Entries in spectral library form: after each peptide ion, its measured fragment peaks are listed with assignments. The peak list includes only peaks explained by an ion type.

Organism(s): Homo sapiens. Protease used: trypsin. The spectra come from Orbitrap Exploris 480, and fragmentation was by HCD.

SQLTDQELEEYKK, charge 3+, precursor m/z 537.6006
m/z 129.102: 438 "y1-18"
m/z 130.086: 217 "y1-17"
m/z 136.075: 859 "immonium Y"
m/z 147.112: 596 "y1"
m/z 216.097: 999 "b2"
m/z 525.268: 257 "y8-17(2+)"
m/z 567.312: 184 "y4"
m/z 591.289: 222 "y9(2+)"
m/z 641.814: 377 "y10(2+)"
m/z 689.350: 191 "y11-18(2+)"
m/z 696.359: 480 "y5"
m/z 698.353: 492 "y11(2+)"
m/z 753.880: 267 "y12-17(2+)"
m/z 809.429: 457 "y6"
m/z 938.496: 189 "y7"
m/z 1181.578: 246 "y9"
Assignment confidence: almost certain, 99%